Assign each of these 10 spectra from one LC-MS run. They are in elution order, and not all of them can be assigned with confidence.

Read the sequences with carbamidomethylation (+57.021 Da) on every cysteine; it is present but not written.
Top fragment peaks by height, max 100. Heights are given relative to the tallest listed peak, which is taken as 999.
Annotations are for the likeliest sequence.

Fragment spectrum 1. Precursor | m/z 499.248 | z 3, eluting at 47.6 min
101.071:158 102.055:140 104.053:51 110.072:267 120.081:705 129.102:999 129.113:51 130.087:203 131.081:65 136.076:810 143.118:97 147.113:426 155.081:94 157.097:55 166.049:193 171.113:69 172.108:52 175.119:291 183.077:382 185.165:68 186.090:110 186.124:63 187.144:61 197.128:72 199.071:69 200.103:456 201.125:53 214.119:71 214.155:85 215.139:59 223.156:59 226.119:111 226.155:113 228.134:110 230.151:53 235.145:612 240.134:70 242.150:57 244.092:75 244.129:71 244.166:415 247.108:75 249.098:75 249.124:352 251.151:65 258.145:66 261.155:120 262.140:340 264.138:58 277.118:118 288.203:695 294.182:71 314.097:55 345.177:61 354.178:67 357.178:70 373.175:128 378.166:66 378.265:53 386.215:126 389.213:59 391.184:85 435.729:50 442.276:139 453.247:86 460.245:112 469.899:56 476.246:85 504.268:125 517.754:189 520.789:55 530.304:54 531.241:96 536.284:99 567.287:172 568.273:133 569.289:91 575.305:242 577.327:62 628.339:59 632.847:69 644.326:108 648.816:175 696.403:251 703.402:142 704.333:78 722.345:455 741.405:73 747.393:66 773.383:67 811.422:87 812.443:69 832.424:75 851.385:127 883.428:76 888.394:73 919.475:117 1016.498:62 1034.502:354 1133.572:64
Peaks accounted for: no ion series assigned
Candidates: no peptide assigned
Neutral mass: 1494.722 Da

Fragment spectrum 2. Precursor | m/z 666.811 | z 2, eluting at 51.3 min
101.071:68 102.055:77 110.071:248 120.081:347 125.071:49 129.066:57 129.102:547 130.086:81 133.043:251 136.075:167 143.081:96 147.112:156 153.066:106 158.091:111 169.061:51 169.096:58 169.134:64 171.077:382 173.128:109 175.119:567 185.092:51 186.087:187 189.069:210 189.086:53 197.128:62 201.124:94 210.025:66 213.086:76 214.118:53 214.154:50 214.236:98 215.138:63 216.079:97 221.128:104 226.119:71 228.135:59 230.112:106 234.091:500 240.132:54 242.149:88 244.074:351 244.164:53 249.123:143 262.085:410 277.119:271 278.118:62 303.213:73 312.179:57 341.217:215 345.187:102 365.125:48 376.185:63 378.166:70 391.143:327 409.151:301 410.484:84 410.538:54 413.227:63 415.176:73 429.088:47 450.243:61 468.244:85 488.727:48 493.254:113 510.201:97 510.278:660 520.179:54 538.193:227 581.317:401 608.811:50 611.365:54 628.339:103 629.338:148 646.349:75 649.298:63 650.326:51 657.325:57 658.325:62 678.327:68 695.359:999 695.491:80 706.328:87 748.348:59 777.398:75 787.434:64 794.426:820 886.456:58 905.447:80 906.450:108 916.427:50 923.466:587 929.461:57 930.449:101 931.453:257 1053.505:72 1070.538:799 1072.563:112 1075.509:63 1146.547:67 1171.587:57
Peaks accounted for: 175.119 is y1 +R, 312.179 is y2 +H, 413.227 is y3 +T, 510.278 is y4 +P, 581.317 is y5 +A, 695.359 is y6 +N, 794.426 is y7 +V, 923.466 is y8 +E, 1070.538 is y9 +F, 1171.587 is y10 +T, 262.085 is b2 +CT, 409.151 is b3 +F, 538.193 is b4 +E, 158.091 is y1-NH3, 493.254 is y4-NH3, 678.327 is y6-NH3, 777.398 is y7-NH3, 906.450 is y8-NH3, 1053.505 is y9-NH3, 244.074 is b2-H2O, 391.143 is b3-H2O, 133.043 is a1, 234.091 is a2, 510.201 is a4, 169.096 is int(AP), 186.087 is int(NA), 214.118 is int(VN), 221.128 is int(TF-CO), 249.123 is int(TF), 277.119 is int(FE), 376.185 is int(FEV), 378.166 is int(TFE), 102.055 is immonium E, 110.071 is immonium H, 120.081 is immonium F
Candidates:
  CTFEVNAPTHR isolated at M+1 | 0.99
Intensity explained: 61%
Neutral mass: 1331.607 Da (M+1 peak)

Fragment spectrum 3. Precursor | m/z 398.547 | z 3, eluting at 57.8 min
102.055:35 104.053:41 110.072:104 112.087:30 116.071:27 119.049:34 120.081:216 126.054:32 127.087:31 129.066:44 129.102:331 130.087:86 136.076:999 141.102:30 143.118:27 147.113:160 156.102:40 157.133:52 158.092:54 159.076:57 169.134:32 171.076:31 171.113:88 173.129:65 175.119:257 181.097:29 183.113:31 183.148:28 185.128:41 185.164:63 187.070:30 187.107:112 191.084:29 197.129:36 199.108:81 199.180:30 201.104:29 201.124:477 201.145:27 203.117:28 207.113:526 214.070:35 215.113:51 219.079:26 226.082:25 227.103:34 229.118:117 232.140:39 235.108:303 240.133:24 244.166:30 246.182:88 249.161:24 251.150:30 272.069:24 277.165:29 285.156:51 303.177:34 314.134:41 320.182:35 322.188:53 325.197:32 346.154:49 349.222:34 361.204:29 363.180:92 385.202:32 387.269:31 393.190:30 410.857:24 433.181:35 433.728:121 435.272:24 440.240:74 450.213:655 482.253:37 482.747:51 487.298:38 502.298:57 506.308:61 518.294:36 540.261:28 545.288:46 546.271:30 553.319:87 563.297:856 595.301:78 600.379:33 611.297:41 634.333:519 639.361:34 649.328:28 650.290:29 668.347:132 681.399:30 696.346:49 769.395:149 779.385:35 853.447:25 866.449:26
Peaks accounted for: 175.119 is y1 +R, 303.177 is y2 +Q, 440.240 is y3 +H, 553.319 is y4 +I, 277.165 is y4^2, 668.347 is y5 +D, 769.395 is y6 +T, 385.202 is y6^2, 866.449 is y7 +P, 433.728 is y7^2, 229.118 is b2 +DI, 158.092 is y1-NH3, 201.124 is a2, 110.072 is immonium H, 112.087 is immonium R-NH3
Candidates:
  DIVPTDIHQR | 0.99
Intensity explained: 18%
Neutral mass: 1192.619 Da

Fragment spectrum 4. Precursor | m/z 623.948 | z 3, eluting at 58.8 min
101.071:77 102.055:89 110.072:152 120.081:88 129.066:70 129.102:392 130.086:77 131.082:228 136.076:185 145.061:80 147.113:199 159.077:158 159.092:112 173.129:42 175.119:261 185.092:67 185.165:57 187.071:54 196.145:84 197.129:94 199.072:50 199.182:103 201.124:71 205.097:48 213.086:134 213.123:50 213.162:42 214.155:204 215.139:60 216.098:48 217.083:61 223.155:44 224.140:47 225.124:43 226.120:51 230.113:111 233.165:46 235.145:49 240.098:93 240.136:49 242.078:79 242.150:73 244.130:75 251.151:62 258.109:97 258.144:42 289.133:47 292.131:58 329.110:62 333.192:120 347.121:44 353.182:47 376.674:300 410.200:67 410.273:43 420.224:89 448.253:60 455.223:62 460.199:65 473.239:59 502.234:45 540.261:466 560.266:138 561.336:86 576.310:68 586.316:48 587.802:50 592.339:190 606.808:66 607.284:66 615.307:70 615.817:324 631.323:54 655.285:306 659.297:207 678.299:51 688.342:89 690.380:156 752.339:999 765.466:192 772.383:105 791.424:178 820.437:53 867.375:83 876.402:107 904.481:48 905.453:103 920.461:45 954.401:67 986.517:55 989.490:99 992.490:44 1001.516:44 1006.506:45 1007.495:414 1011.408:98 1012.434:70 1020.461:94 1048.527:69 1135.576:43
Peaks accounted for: 175.119 is y1 +R, 540.261 is y4 +YAM, 655.285 is y5 +D, 752.339 is y6 +P, 376.674 is y6^2, 867.375 is y7 +D, 954.401 is y8 +S, 1011.408 is y9 +G, 159.077 is b2 +SA, 473.239 is b5 +DKA, 659.297 is b7 +GE, 772.383 is b8 +L, 502.234 is b11^2 +SGS, 289.133 is y2-NH3, 455.223 is b5-H2O, 131.082 is a2, 240.098 is int(AGE-H2O), 240.136 is int(LSG-H2O), 258.109 is int(AGE), 258.144 is int(LSG), 347.121 is int(SGSD), 102.055 is immonium E, 136.076 is immonium Y
Candidates:
  SADKAGELSGSDPDYAMR | 0.99
Intensity explained: 37%
Neutral mass: 1868.822 Da

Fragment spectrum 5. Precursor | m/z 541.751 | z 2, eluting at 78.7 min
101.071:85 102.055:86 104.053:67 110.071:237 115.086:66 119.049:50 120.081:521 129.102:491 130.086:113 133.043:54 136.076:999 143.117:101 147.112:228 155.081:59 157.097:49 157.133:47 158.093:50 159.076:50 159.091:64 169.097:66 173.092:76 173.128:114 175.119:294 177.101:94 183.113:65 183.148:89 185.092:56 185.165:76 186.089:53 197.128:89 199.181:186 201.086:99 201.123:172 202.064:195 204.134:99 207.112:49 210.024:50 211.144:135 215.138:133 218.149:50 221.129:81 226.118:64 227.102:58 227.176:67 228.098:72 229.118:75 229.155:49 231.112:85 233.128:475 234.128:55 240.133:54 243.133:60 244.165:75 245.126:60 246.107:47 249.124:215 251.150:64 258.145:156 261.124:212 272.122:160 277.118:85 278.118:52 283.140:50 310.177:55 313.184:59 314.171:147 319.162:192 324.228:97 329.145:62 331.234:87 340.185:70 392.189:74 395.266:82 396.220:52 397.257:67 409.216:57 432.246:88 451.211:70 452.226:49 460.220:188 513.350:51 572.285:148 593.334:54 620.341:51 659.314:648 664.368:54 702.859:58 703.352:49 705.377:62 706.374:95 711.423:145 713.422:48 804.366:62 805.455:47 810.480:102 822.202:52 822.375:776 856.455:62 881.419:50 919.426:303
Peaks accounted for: 175.119 is y1 +R, 409.216 is y3 +FS, 572.285 is y4 +Y, 659.314 is y5 +S, 822.375 is y6 +Y, 919.426 is y7 +P, 460.220 is y7^2, 261.124 is b2 +YP, 158.093 is y1-NH3, 245.126 is y2-NH3, 392.189 is y3-NH3, 804.366 is y6-H2O, 451.211 is y7-H2O^2, 233.128 is a2, 120.081 is immonium F, 136.076 is immonium Y
Candidates:
  YPYSYFSR | 0.99
Intensity explained: 40%
Neutral mass: 1081.487 Da

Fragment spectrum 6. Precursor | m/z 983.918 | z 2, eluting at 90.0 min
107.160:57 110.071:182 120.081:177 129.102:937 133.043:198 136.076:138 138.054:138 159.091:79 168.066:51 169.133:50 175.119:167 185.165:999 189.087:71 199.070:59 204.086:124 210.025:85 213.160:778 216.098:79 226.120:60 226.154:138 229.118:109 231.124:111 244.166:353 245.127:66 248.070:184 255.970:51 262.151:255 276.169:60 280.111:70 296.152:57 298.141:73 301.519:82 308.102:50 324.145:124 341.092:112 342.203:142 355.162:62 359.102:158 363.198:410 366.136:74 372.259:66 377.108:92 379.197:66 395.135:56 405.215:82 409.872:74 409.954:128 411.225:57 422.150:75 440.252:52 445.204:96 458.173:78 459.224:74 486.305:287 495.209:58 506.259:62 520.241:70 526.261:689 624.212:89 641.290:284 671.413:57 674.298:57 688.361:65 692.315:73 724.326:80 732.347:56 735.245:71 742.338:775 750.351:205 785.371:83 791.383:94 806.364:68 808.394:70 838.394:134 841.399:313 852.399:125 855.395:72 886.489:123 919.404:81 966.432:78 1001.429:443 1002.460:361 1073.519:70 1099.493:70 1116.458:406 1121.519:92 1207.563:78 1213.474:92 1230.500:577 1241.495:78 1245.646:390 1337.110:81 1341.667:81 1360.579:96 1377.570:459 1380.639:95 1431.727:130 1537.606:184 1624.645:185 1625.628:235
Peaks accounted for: 175.119 is y1 +R, 262.151 is y2 +S, 363.198 is y3 +T, 526.261 is y4 +Y, 641.290 is y5 +D, 742.338 is y6 +T, 841.399 is y7 +V, 1001.429 is y8 +C, 1116.458 is y9 +D, 1230.500 is y10 +N, 1377.570 is y11 +F, 1537.606 is y12 +C, 1624.645 is y13 +S, 213.160 is b2 +LV, 342.203 is b3 +E, 245.127 is y2-NH3, 724.326 is y6-H2O, 1213.474 is y10-NH3, 411.225 is b4-H2O, 185.165 is a2, 189.087 is int(TS), 229.118 is int(VE), 248.070 is int(SC), 395.135 is int(SCF), 422.150 is int(CFN), 120.081 is immonium F, 133.043 is immonium C(cam), 136.076 is immonium Y
Candidates:
  LVESCFNDCVTDYTSR isolated at M+1 | 0.99
Intensity explained: 50%
Neutral mass: 1965.821 Da (M+1 peak)

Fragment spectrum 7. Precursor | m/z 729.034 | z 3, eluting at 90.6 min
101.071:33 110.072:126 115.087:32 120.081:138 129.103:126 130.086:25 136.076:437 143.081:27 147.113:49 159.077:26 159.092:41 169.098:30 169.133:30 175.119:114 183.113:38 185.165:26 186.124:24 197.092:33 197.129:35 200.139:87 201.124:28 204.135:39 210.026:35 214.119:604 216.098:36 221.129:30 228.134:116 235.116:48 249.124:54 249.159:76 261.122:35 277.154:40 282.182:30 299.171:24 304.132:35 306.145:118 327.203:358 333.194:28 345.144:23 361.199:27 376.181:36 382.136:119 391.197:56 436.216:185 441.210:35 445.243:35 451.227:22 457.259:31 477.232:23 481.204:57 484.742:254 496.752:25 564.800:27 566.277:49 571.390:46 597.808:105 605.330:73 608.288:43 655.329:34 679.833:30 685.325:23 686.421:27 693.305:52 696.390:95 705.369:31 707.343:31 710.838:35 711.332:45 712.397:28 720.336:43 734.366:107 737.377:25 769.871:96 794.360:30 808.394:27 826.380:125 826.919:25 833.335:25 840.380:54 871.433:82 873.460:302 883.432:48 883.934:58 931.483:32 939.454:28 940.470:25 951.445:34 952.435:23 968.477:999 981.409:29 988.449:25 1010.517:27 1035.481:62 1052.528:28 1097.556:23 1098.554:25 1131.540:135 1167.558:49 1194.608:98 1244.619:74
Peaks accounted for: 175.119 is y1 +R, 705.369 is y6, 873.460 is y8 +PA, 1010.517 is y9 +H, 1097.556 is y10 +S, 1194.608 is y11 +P, 597.808 is y11^2, 655.329 is y12^2 +D, 769.871 is y14^2 +TQ, 883.432 is y16^2 +NL, 143.081 is b2 +AA, 306.145 is b3 +Y, 496.752 is y9-H2O^2, 710.838 is y13-NH3^2, 115.087 is a2, 299.171 is int(ALN), 391.197 is int(YLN), 101.071 is immonium Q, 110.072 is immonium H, 136.076 is immonium Y, 883.934 is y16^2 13C, 1098.554 is y10 13C
Candidates:
  AAYLNLTQDPSHPAMALNTR isolated at M+1 | 0.80
  AAYLN[Deamidated]LTQDPSHPAMALNTR | 0.15
The extra dalton could be deamidation or an isotope peak.
Neutral mass: 2184.080 Da (M+1 peak)

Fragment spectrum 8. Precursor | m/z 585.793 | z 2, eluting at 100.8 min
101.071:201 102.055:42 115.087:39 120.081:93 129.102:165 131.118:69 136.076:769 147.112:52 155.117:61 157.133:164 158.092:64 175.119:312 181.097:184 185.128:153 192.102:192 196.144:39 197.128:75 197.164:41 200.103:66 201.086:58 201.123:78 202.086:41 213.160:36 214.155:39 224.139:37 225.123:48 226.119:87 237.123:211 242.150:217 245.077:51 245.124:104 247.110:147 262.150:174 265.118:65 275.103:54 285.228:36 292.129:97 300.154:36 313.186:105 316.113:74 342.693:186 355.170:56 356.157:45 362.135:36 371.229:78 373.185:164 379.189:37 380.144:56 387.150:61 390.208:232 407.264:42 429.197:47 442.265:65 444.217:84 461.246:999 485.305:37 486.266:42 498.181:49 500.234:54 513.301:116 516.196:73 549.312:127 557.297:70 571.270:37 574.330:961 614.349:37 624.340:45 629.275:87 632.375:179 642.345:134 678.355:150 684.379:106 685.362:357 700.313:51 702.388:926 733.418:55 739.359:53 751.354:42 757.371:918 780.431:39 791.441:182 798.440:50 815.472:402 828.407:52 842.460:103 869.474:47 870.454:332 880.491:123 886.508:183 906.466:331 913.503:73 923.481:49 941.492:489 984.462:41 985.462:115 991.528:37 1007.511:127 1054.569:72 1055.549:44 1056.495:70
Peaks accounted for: 175.119 is y1 +R, 549.312 is y4 +NFI, 678.355 is y5 +E, 791.441 is y6 +L, 906.466 is y7 +D, 1007.511 is y8 +T, 265.118 is b2 +YT, 380.144 is b3 +D, 158.092 is y1-NH3, 247.110 is b2-H2O, 362.135 is b3-H2O, 237.123 is a2, 102.055 is immonium E, 120.081 is immonium F, 136.076 is immonium Y
Candidates:
  YTDLENFIR | 0.90
Intensity explained: 19%
Neutral mass: 1169.571 Da

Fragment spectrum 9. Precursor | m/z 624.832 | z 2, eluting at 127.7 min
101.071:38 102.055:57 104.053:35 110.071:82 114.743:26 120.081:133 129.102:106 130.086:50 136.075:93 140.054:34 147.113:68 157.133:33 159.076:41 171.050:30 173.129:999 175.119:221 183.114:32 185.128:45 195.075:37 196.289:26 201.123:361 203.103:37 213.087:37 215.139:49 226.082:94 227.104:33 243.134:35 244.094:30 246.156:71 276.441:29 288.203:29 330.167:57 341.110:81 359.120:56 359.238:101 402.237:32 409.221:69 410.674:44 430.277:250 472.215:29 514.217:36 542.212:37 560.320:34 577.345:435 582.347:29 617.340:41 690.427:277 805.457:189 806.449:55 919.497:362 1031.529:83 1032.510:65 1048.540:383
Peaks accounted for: 175.119 is y1 +R, 246.156 is y2 +A, 359.238 is y3 +L, 430.277 is y4 +A, 577.345 is y5 +F, 690.427 is y6 +L, 805.457 is y7 +D, 919.497 is y8 +N, 1048.540 is y9 +E, 201.123 is b2 +SL, 330.167 is b3 +E, 560.320 is y5-NH3, 183.114 is b2-H2O, 542.212 is b5-NH3, 173.129 is a2, 157.133 is int(AL-CO), 185.128 is int(AL), 215.139 is int(LE-CO), 226.082 is int(EN-H2O), 243.134 is int(LE), 244.094 is int(EN), 341.110 is int(END-H2O), 359.120 is int(END), 102.055 is immonium E, 120.081 is immonium F
Candidates:
  SLENDLFALAR | 0.99
Intensity explained: 77%
Neutral mass: 1247.649 Da

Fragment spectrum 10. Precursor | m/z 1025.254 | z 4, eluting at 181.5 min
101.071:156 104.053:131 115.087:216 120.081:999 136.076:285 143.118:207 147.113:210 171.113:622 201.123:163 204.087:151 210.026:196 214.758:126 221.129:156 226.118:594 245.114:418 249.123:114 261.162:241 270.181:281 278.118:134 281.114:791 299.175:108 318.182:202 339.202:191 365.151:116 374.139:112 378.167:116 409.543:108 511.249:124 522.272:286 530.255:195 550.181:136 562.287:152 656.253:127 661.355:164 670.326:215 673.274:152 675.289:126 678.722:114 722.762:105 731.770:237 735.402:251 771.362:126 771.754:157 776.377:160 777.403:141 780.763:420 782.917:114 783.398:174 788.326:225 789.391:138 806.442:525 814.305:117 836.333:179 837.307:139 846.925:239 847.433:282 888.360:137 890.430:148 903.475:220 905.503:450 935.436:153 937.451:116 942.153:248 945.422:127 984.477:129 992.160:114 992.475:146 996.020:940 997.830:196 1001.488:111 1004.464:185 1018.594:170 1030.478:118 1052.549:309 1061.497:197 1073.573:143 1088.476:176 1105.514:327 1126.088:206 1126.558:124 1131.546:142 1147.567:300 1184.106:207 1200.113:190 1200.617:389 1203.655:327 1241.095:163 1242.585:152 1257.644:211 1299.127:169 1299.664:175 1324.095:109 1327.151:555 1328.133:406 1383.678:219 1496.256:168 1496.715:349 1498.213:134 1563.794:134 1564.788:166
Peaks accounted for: 147.113 is y1 +K, 522.272 is y4 +PFM, 735.402 is y6 +GR, 806.442 is y7 +A, 905.503 is y8 +V, 1018.594 is y9 +I, 1203.655 is y11 +GQ, 1563.794 is y14 +CSL, 846.925 is y15^2 +E, 903.475 is y16^2 +I, 996.020 is y18^2 +GQ, 1052.549 is y19^2 +L, 1126.088 is y20^2 +F, 789.391 is y21^3 +D, 1241.095 is y22^2 +D, 1327.151 is y24^2 +GD, 1383.678 is y25^2 +L, 1496.256 is y27^2 +PQ, 997.830 is y27^3, 171.113 is b2 +VA, 270.181 is b3 +V, 661.355 is b6 +YDL, 776.377 is b7 +D, 890.430 is b8 +N, 1004.464 is b9 +N, 1105.514 is b10 +T, 530.255 is b5-H2O, 1088.476 is b10-NH3, 143.118 is a2, 201.123 is int(SL), 226.118 is int(PQ), 261.162 is int(FL), 318.182 is int(FLG), 339.202 is int(PQL), 378.167 is int(VYD), 511.249 is int(PQLGD), 101.071 is immonium Q, 104.053 is immonium M, 120.081 is immonium F, 136.076 is immonium Y, 847.433 is y15^2 13C, 1564.788 is y14 13C
Candidates:
  VAVYDLDNNTPQLGDDDFLGQIECSLGQIVAGRPFMK isolated at M+2 | 0.98
Intensity explained: 53%
Neutral mass: 4096.987 Da (M+2 peak)

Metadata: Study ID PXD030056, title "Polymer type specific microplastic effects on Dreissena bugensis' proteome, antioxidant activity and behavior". The analysed material came from Dreissena rostriformis bugensis. Sample details: material: digestive gland. Proteins were subjected to digestion with trypsin. Instrument used: Q Exactive HF-X.